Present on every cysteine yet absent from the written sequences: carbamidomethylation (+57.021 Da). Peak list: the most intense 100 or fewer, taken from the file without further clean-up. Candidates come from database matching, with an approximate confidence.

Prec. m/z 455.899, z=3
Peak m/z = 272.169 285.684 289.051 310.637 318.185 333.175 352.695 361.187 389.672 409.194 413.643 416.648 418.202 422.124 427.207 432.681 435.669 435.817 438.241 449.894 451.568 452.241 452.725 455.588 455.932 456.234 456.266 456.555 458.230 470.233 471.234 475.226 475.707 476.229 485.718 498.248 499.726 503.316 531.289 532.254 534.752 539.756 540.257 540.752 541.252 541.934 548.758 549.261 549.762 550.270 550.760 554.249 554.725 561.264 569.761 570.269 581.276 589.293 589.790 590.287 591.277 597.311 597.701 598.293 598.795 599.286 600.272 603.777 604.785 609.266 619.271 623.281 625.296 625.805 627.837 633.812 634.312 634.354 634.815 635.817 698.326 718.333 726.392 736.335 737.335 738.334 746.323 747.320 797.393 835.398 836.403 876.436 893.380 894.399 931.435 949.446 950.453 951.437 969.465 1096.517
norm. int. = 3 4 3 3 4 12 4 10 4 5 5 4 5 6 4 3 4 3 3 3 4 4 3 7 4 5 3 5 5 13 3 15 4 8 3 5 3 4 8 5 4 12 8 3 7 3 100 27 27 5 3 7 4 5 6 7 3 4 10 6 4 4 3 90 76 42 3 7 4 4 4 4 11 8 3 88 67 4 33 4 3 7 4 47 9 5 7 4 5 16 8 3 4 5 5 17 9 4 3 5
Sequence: VAVFNVHEHEGK
Probability correct: 99%
Competing matches: none found
Theoretical neutral mass: 1364.6837 Da
Intensity explained: 68%
Bond coverage: 8 of 11
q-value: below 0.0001
Precursor neutral mass: 1364.675 Da
Residues whose order the peaks leave open: H7-E8, E10-K12
Annotated peaks: y9 2+ (548.76), y10 2+ (598.29), y11 2+ (633.81), y10 2+ M+1 (598.80), y11 2+ M+1 (634.31), y6 (736.34), y11 2+ M+2 (634.82), y9 2+ M+1 (549.26), y9 2+ M+2 (549.76), y8 (949.45), y7 (835.40), y8 2+ (475.23), y4 (470.23), y3 (333.18), y9-H2O 2+ (539.76), y11-NH3 2+ (625.30), int VFN (361.19), y6 M+1 (737.34), y8 M+1 (950.45), y9-H2O 2+ M+1 (540.26), b5 (531.29), y7 M+1 (836.40), y9 (1096.52), y6 M+2 (738.33), y7-H2O 2+ (409.19), y7 2+ (418.20), y8-H2O (931.44), y10-H2O 2+ (589.29), prec-H2O 3+ (449.89), y4 M+1 (471.23)

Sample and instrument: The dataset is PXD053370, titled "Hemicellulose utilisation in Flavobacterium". The analysed material came from Flavobacterium sp. F52. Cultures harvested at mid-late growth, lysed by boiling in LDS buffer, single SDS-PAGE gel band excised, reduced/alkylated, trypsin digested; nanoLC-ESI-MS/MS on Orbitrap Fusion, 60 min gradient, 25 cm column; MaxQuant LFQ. Recorded for this sample: strain: DSM2064 (UW101); material: whole cells; medium: minimal A medium with xyloglucan. Cleaved with trypsin. The instrument was Orbitrap Fusion.